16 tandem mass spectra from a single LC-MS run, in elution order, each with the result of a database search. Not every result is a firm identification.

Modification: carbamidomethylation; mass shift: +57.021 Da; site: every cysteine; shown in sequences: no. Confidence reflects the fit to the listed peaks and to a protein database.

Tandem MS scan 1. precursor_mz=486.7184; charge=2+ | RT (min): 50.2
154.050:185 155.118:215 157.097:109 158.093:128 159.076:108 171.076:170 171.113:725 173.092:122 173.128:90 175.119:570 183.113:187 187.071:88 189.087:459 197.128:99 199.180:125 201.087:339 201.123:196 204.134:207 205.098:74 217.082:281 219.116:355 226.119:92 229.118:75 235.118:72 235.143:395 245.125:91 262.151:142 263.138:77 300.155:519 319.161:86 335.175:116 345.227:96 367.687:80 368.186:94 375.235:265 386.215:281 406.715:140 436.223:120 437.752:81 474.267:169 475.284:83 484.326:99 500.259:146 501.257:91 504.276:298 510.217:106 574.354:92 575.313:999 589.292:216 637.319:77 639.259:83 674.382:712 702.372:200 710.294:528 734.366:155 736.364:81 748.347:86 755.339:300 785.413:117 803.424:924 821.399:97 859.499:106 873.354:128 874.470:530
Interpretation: none found

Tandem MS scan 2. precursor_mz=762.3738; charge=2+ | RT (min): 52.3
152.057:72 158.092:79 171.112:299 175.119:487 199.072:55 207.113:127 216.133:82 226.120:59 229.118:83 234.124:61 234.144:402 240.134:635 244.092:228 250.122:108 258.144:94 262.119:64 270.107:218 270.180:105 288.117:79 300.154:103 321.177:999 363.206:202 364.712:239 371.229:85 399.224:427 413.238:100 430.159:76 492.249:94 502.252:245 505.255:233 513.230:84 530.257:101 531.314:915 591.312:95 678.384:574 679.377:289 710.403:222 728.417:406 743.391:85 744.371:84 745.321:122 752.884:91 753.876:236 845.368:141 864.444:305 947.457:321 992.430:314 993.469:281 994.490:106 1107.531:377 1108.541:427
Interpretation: ASEKNEADFPISSK at M+1, probability 0.99
Formula: C65H103N17O25
Monoisotopic mass: 1521.7311 Da
Cleavages seen: 8 of 13
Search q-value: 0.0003
Organism: Ruegeria pomeroyi
Order taken from the database: A1-E3, A7-D8, P10-I11, S13-K14
Assignments:
  234.144 y2
  321.177 y3
  531.314 y5
  678.384 y6
  864.444 y8
  1107.531 y10
  288.117 b3
  530.257 b5
  845.368 b8
  992.430 b9
  216.133 y2-H2O
  270.107 b3-H2O
  513.230 b5-NH3
  430.159 internal-NEAD
  1108.541 y10 isotope

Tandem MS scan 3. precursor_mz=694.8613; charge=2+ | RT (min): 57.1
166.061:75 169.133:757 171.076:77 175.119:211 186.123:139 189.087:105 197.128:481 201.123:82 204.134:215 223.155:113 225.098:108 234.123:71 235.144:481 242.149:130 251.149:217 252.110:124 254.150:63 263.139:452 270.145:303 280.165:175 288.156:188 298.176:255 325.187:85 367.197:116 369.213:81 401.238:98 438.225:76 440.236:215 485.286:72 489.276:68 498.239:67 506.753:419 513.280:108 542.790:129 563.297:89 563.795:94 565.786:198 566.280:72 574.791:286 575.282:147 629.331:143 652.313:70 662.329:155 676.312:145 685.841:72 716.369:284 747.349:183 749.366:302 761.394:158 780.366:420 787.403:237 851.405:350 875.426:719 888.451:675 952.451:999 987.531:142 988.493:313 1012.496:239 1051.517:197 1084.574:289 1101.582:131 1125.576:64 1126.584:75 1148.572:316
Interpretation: STVLLQASHNYR, probability 0.90
Formula: C60H97N19O19
Monoisotopic mass: 1387.7208 Da
Mass error: -9.2 ppm
Cleavages seen: 7 of 11
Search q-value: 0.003
Organism: Ruegeria pomeroyi
Order taken from the database: S1-T2, S8-Y11
Assignments:
  175.119 y1
  676.312 y5
  747.349 y6
  875.426 y7
  988.493 y8
  1101.582 y9
  189.087 b2
  288.156 b3
  401.238 b4
  1084.574 y9-NH3
  542.790 y9-NH3++
  171.076 b2-H2O
  270.145 b3-H2O

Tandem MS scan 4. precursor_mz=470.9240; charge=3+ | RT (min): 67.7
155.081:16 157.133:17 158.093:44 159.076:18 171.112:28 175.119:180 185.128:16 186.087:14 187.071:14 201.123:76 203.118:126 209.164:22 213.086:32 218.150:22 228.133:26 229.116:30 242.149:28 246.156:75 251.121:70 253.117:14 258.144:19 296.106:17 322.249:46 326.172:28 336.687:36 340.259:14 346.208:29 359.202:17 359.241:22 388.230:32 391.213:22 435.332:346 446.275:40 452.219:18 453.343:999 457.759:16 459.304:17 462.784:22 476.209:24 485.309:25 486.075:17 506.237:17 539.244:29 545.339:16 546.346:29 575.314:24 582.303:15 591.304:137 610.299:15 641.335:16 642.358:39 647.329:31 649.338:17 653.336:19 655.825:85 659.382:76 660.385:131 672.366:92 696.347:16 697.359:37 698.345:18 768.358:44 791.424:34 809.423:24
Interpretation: KPDLFHPETGLR at M+1, probability 0.75
Assignments:
  175.119 y1
  446.275 y4
  575.314 y5
  672.366 y6
  336.687 y6++
  809.423 y7
  641.335 y11++
  158.093 y1-NH3

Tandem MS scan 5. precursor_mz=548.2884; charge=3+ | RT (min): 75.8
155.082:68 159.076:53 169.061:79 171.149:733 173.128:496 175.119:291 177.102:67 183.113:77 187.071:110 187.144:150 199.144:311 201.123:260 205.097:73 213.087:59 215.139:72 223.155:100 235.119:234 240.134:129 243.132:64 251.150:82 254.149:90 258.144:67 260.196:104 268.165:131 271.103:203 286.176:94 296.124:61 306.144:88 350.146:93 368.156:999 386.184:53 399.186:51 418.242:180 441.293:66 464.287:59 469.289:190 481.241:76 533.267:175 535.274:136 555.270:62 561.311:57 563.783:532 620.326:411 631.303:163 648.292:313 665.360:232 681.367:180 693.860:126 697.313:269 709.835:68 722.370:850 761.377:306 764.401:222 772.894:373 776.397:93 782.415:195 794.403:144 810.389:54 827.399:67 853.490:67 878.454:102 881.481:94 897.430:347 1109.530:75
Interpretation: GRGVVPDTVLDDATAR at M+1, probability 0.99
Formula: C68H116N22O25
Monoisotopic mass: 1640.8482 Da
Cleavages seen: 8 of 15
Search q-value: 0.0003
Organism: Ruegeria pomeroyi
Order taken from the database: G1-V5, P6-D7, A13-A15
Assignments:
  175.119 y1
  418.242 y4
  533.267 y5
  648.292 y6
  761.377 y7
  469.289 b5
  681.367 b7
  782.415 b8
  881.481 b9
  177.102 b4-NH3++
  764.401 b8-H2O
  441.293 a5
  853.490 a9

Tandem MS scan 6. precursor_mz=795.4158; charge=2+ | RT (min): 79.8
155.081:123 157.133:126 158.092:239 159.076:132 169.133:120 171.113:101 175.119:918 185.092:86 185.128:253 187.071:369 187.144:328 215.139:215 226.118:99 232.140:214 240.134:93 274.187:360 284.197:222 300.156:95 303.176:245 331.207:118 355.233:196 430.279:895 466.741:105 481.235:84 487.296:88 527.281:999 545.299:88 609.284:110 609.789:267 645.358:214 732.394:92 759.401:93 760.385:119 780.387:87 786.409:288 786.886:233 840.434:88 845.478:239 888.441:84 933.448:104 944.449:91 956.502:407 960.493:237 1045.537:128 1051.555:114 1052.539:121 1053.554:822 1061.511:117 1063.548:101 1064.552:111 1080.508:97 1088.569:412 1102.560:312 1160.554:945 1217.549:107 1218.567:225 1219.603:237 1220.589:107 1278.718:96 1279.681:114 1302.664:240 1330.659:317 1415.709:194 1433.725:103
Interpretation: ALVAVQGPSAEDVVGR plus a sodium ion in place of a proton (+21.982 Da), site not determined, probability 0.90
Organism: Ruegeria pomeroyi
Assignments:
  175.119 y1
  232.140 y2
  331.207 y3
  430.279 y4
  545.299 y5
  185.128 b2
  284.197 b3
  355.233 b4
  1160.554 b12
  1415.709 b15
  158.092 y1-NH3
  933.448 y9-H2O
  1218.567 y12-NH3
  609.789 y12-NH3++
  157.133 a2
  786.409 p-H2O++

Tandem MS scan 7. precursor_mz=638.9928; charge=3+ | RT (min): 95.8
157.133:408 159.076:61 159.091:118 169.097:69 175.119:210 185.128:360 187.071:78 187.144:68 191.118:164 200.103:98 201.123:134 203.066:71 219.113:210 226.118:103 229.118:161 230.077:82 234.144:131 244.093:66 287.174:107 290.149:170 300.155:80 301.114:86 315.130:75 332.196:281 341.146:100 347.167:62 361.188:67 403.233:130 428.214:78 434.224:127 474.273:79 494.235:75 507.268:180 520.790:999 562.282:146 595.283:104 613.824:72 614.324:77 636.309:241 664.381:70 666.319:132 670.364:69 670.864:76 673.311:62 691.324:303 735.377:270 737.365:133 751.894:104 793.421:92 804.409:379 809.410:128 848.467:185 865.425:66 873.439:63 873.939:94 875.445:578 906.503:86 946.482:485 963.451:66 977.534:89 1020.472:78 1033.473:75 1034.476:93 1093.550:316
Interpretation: APQDYLADPNWAAGLRR at M+1, probability 0.90
Formula: C85H128N26O25
Monoisotopic mass: 1912.9544 Da
Cleavages seen: 7 of 16
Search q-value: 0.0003
Organism: Ruegeria pomeroyi
Order taken from the database: A1-P2, A7-D8, P9-R16
Assignments:
  175.119 y1
  520.790 y9++
  613.824 y11++
  670.364 y12++
  751.894 y13++
  809.410 y14++
  873.439 y15++
  169.097 b2
  159.091 immonium W
  614.324 y11++ isotope
  670.864 y12++ isotope
  873.939 y15++ isotope

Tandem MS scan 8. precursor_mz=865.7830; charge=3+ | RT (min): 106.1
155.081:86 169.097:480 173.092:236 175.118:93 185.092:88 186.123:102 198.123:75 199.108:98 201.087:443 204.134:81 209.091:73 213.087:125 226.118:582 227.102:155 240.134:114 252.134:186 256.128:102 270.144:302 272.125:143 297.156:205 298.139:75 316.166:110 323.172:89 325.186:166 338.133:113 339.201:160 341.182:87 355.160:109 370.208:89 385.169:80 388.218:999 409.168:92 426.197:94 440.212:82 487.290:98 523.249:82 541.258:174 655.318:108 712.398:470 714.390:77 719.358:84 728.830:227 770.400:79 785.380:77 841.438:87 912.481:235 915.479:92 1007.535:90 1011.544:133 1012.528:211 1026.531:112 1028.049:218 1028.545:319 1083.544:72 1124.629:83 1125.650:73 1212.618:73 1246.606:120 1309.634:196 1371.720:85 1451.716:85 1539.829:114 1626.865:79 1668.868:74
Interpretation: not identified

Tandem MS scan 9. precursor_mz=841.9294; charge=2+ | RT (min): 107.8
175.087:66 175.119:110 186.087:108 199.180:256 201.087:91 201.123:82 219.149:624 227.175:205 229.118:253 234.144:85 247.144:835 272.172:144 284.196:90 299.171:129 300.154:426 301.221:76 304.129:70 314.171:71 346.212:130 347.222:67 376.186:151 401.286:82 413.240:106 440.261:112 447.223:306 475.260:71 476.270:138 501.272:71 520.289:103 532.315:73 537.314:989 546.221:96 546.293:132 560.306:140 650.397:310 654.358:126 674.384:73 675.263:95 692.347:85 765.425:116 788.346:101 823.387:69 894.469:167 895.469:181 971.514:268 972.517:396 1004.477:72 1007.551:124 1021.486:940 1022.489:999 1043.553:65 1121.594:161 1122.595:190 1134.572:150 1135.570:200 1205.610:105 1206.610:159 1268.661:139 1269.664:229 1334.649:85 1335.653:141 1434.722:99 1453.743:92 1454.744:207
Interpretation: VFVEALPTMTDELSK at M+3, probability 0.90
Formula: C75H122N16O25S
Monoisotopic mass: 1678.8488 Da
Cleavages seen: 9 of 14
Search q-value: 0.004
Organism: Ruegeria pomeroyi
Order taken from the database: V1-F2, P7-T8, T10-D11, E12-L13, S14-K15
Assignments:
  234.144 y2
  476.270 y4
  692.347 y6
  823.387 y7
  1021.486 y9
  1134.572 y10
  1205.610 y11
  1334.649 y12
  247.144 b2
  346.212 b3
  475.260 b4
  546.293 b5
  219.149 a2
  300.154 internal-VEA
  314.171 internal-EAL
  376.186 internal-FVE
  413.240 internal-VEAL
  447.223 internal-FVEA
  546.221 internal-PTMTD
  675.263 internal-PTMTDE
  1022.489 y9 isotope
  1135.570 y10 isotope
  1206.610 y11 isotope
  1335.653 y12 isotope

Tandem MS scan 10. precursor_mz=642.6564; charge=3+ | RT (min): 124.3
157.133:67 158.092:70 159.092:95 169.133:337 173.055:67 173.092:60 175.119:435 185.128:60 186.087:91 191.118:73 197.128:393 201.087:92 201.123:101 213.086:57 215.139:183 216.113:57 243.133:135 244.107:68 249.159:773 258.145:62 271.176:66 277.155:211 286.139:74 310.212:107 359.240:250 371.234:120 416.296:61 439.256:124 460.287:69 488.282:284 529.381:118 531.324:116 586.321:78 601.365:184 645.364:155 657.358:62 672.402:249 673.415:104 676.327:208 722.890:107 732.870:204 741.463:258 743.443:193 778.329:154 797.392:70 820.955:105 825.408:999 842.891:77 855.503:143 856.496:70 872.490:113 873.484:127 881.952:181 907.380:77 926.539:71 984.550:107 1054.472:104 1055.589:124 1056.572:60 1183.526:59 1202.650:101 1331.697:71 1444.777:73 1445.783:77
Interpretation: YLGQIAEAADEAAIEAIR, carrying a sodium ion in place of a proton (+21.982 Da) at an undetermined site, probability 0.90
Organism: Ruegeria pomeroyi
Assignments:
  175.119 y1
  359.240 y3
  488.282 y4
  601.365 y5
  672.402 y6
  743.443 y7
  872.490 y8
  676.327 y13++
  732.870 y14++
  825.408 y16++
  881.952 y17++
  277.155 b2
  1054.472 b10
  1183.526 b11
  158.092 y1-NH3
  271.176 y2-NH3
  249.159 a2
  157.133 internal-IA-CO
  173.092 internal-AE-CO
  185.128 internal-IA
  186.087 internal-GQ
  201.087 internal-AE
  215.139 internal-IE-CO
  243.133 internal-IE

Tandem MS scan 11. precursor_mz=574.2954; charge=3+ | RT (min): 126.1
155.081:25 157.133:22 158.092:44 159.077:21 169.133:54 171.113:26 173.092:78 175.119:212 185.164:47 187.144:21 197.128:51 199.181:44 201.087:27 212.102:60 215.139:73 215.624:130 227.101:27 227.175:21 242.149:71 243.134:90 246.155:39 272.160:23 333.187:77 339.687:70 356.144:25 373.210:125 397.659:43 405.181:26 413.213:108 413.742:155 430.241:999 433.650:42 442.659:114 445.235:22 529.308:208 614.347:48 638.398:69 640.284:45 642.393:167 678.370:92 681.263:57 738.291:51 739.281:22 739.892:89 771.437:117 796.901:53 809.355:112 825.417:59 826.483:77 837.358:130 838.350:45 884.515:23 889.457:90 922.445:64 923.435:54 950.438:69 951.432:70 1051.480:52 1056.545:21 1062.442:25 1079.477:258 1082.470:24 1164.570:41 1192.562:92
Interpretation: AGNGMLDGVLELVPSAR with a sodium ion in place of a proton (+21.982 Da) (unlocalised), probability 0.90
Organism: Ruegeria pomeroyi
Assignments:
  175.119 y1
  246.155 y2
  333.187 y3
  430.241 y4
  215.624 y4++
  529.308 y5
  642.393 y6
  771.437 y7
  884.515 y8
  739.892 y14++
  796.901 y15++
  825.417 y16++
  681.263 b7
  738.291 b8
  837.358 b9
  950.438 b10
  1079.477 b11
  1192.562 b12
  158.092 y1-NH3
  413.213 y4-NH3
  1062.442 b11-NH3
  809.355 a9
  922.445 a10
  1051.480 a11
  1164.570 a12
  159.077 internal-SA
  169.133 internal-VP-CO
  197.128 internal-VP
  215.139 internal-LE-CO
  243.134 internal-LE
  951.432 b10 isotope

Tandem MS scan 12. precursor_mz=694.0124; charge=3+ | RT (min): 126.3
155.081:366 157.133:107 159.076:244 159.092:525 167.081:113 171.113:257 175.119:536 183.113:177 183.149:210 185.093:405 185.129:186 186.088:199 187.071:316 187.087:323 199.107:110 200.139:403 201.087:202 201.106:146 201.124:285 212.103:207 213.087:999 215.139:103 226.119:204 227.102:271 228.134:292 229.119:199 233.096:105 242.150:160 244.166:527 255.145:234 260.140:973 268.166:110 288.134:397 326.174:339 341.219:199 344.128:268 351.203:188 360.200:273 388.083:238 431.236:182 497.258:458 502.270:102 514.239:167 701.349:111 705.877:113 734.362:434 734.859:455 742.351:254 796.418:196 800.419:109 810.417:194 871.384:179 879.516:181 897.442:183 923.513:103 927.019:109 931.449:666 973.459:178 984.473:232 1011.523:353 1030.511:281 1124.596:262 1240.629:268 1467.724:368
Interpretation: TWPDLPMDLGASWIHGQR, probability 0.90
Formula: C94H138N26O26S
Monoisotopic mass: 2078.9996 Da
Mass error: +7.6 ppm
Cleavages seen: 7 of 17
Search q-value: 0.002
Organism: Ruegeria pomeroyi
Order taken from the database: T1-W2, P3-L5, P6-D8, L9-S12, W13-I14, G16-Q17
Assignments:
  175.119 y1
  360.200 y3
  497.258 y4
  796.418 y6
  1124.596 y10
  1467.724 y13
  734.362 y13++
  288.134 b2
  260.140 a2
  242.150 internal-LGA
  326.174 internal-PDL
  344.128 internal-PMD
  159.092 immonium W
  734.859 y13++ isotope

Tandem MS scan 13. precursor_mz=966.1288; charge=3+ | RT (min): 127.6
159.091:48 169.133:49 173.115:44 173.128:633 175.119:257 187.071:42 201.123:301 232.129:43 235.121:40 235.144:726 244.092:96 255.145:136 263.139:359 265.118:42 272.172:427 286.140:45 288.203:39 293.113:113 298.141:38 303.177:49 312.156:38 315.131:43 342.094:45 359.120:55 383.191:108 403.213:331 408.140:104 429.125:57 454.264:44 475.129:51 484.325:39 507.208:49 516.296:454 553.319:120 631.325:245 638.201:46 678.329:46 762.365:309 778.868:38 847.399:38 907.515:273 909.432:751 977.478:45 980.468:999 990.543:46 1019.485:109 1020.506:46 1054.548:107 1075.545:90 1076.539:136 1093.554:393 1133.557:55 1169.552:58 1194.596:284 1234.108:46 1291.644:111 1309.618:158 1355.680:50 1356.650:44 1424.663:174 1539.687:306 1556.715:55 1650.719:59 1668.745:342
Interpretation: TVADQDDPVGEVLAEWDM[+15.9949]PSGIHIQR at M+2, probability 0.90
Formula: C124H192N34O44S
Monoisotopic mass: 2893.3552 Da
Cleavages seen: 10 of 25
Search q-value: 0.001
Organism: Ruegeria pomeroyi
Order taken from the database: T1-V2, A3-D7, P8-V9, G10-E15, P19-I22, H23-I24
Assignments:
  175.119 y1
  303.177 y2
  553.319 y4
  907.515 y8
  454.264 y8++
  1054.548 y9
  1169.552 y10
  678.329 y11++
  977.478 y17++
  1075.545 y19++
  201.123 b2
  1539.687 b15
  990.543 y9-CH4SO
  173.128 a2
  286.140 internal-VAD
  312.156 internal-DPV
  315.131 internal-ADQ
  359.120 internal-DQD
  383.191 internal-PVGE
  159.091 immonium W

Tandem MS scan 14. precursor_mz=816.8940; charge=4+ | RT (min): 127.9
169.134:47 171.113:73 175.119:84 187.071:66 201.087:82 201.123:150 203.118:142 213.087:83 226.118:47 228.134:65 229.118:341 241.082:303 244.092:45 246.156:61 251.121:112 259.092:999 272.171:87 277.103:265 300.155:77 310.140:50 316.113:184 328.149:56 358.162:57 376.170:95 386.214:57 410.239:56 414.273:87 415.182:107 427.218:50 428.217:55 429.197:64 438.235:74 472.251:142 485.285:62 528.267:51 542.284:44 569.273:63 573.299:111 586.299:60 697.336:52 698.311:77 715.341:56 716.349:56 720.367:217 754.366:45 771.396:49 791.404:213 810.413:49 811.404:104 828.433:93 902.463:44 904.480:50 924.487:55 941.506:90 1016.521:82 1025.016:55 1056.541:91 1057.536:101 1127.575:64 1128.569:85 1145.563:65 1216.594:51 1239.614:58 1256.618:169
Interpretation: FMGPGAAYAHIAMQQAIADAGLSEEQVVNPR plus a sodium ion in place of a proton (+21.982 Da), site not determined, probability 0.40
Assignments:
  175.119 y1
  272.171 y2
  386.214 y3
  485.285 y4
  1057.536 y9
  810.413 y15++
  415.182 b4-H2O
  251.121 a2

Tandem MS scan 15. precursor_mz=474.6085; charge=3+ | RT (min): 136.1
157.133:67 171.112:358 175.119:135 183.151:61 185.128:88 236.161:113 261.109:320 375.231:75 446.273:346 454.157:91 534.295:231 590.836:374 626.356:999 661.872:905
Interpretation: VAALFEPLLALSR and a sodium ion in place of a proton (+21.982 Da), position not fixed by the fragments, probability 0.90
Organism: Ruegeria pomeroyi
Assignments:
  175.119 y1
  375.231 y3
  446.273 y4
  534.295 y9++
  590.836 y10++
  626.356 y11++
  661.872 y12++
  171.112 b2
  157.133 internal-AL-CO
  185.128 internal-AL

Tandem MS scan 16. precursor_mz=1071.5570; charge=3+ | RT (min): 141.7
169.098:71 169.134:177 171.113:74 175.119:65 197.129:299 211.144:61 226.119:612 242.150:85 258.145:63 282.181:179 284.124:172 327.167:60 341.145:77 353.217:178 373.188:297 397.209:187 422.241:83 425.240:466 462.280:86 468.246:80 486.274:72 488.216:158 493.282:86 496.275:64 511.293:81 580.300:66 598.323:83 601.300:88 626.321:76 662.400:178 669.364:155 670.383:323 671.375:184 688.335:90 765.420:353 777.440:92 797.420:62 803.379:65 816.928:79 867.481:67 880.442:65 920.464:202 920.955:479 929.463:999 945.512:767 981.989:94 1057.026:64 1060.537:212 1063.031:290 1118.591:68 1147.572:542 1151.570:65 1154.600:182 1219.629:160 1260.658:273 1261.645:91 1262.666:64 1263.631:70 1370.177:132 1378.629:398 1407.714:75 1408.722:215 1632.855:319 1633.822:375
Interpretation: GTVSLASADPLAAPVIDPQFLSDPADLSALMK at M+2, probability 0.90
Formula: C143H232N34O47S
Monoisotopic mass: 3209.6530 Da
Cleavages seen: 11 of 31
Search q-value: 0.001
Organism: Ruegeria pomeroyi
Order taken from the database: G1-V3, S4-A8, D9-A13, P14-D17, P18-Q19, P24-D26, L27-S28, A29-K32
Assignments:
  462.280 y4
  662.400 y6
  945.512 y9
  1060.537 y10
  1147.572 y11
  1260.658 y12
  1407.714 y13
  1632.855 y15
  816.928 y15++
  1262.666 y24++
  258.145 b3
  1154.600 b13
  327.167 b4-H2O
  511.293 b6-H2O
  598.323 b7-H2O
  669.364 b8-H2O
  282.181 internal-PLA
  284.124 internal-ADP
  341.145 internal-DPQ
  373.188 internal-PQF
  397.209 internal-ADPL
  425.240 internal-PVID
  486.274 internal-PQFL
  488.216 internal-DPQF
  688.335 internal-PQFLSD
  1408.722 y13 isotope

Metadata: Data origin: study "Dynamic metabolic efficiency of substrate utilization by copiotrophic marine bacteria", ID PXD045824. The study covers Alteromonas macleodii and Ruegeria pomeroyi DSS-3. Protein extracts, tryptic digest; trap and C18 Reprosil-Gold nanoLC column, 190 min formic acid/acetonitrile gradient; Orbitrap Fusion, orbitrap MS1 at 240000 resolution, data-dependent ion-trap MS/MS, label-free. Sample conditions: strain: DSS-3; material: cells; medium: acetate. Protease for the digest: trypsin. Analysis was carried out on Orbitrap Fusion.